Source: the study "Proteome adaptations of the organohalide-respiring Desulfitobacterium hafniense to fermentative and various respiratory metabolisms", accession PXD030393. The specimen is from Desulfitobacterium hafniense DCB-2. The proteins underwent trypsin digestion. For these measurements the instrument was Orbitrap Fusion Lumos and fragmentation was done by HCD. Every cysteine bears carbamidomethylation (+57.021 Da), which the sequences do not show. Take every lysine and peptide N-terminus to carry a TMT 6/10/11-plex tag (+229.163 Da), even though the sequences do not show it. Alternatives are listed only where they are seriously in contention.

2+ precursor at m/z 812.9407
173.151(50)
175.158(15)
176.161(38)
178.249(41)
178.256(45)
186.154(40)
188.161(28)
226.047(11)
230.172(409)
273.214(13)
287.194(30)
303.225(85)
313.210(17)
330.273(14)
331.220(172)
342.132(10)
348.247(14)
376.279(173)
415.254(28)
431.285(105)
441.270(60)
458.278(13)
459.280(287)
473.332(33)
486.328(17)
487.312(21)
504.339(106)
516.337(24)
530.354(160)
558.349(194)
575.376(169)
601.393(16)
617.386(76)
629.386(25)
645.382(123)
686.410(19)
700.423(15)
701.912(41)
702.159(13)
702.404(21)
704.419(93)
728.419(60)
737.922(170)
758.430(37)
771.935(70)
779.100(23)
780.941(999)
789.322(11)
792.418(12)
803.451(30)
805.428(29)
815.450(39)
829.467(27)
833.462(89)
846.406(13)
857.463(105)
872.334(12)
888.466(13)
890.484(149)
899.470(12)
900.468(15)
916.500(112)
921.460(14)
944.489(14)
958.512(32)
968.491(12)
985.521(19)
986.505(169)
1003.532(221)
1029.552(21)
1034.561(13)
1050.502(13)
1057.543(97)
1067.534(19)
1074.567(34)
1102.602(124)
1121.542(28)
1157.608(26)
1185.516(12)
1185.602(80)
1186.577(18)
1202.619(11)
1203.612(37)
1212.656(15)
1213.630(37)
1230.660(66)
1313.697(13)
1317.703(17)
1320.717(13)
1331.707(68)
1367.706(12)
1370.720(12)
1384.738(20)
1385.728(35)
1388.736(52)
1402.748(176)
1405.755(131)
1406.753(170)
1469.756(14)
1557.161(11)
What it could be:
* TQVSM[Oxidation]EEAQK (prob. 99%)
Modified residues: oxidation on M5; Molecular formula: C62[13C]8H119N15[15N]2O24S; Share of listed intensity explained: 67%; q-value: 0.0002; From protein: Transcription termination/antitermination protein NusA (nusA, B8FR09); Location: 73-82; Measured neutral mass: 1623.867 Da; Order not shown by the fragments: none
Assignments:
mz,ion
376.279,y1
504.339,y2
575.376,y3
704.419,y4
833.462,y5
1067.534,y7
331.220,b1
459.280,b2
558.349,b3
645.382,b4
792.418,b5
921.460,b6
1050.502,b7
1121.542,b8
486.328,y2-H2O
487.312,y2-NH3
686.410,y4-H2O
815.450,y5-H2O
916.500,y6-CH4SO
1003.532,y7-CH4SO
1102.602,y8-CH4SO
1230.660,y9-CH4SO
441.270,b2-H2O
728.419,b5-CH4SO
857.463,b6-CH4SO
986.505,b7-CH4SO
1057.543,b8-CH4SO
1185.602,b9-CH4SO
303.225,a1
431.285,a2
530.354,a3
617.386,a4
780.941,precursor-CH4SO++
230.172,tag ion